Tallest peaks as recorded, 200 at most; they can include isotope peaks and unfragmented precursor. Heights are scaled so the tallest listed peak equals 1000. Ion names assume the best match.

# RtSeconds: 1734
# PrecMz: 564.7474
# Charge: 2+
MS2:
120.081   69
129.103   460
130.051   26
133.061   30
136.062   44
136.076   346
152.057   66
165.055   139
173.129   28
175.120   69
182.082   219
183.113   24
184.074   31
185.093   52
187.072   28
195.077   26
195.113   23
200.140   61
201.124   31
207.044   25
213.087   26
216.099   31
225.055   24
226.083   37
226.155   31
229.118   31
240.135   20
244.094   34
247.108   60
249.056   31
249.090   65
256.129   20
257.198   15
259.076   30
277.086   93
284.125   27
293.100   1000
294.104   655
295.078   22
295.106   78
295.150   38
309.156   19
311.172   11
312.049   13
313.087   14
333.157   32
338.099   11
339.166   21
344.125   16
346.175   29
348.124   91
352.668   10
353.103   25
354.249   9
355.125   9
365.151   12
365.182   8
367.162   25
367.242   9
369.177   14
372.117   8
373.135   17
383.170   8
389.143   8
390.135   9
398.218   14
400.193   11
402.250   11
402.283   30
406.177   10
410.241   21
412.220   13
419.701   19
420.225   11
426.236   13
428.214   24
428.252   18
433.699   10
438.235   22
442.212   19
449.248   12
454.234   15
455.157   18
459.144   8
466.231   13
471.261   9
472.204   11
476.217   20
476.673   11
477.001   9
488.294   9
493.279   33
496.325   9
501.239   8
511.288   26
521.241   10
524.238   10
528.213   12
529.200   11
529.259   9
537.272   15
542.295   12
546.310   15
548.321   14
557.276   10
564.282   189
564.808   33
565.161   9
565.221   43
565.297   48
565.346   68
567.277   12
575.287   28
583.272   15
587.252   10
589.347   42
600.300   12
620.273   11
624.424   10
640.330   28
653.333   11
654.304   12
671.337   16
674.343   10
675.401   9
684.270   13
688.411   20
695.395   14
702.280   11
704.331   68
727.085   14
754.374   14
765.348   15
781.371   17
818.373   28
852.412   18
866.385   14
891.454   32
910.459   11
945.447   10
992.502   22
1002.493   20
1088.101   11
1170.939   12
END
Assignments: 182.08 y1, 781.37 y6, 852.41 y7, 277.09 b2, 348.12 b3, 476.22 b4, 575.29 b5, 704.33 b6, 352.67 b6^2, 818.37 b7, 213.09 b2-64, 259.08 b2-18, 284.13 b3-64, 412.22 b4-64, 511.29 b5-64, 557.28 b5-18, 640.33 b6-64, 754.37 b7-64, 249.09 a2, 355.13 ENE-18 internal, 373.14 ENE internal, 428.25 EAKV internal, 471.26 KVEN internal, 472.20 VENE internal, 136.08 imm. Y
Matches:
1. M[+15.9949]EAKVENEY (99%)
Modifications: oxidation on M1; Elemental formula: C47H73N11O19S; Calculated mass: 1127.4805 Da; Share of listed intensity explained: 20%; Organism: Homo sapiens; Order not fixed by the main ion series: M1-E2

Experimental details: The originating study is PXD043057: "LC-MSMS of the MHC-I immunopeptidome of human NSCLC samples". The material is from Homo sapiens. Sample conditions: material: lung tumor tissue; clinical group: non-small cell lung carcinoma; extract: MHC class I immunoprecipitation (W6/32), eluted peptides. Proteolytic digestion was not part of the sample preparation. Acquisition was done on orbitrap.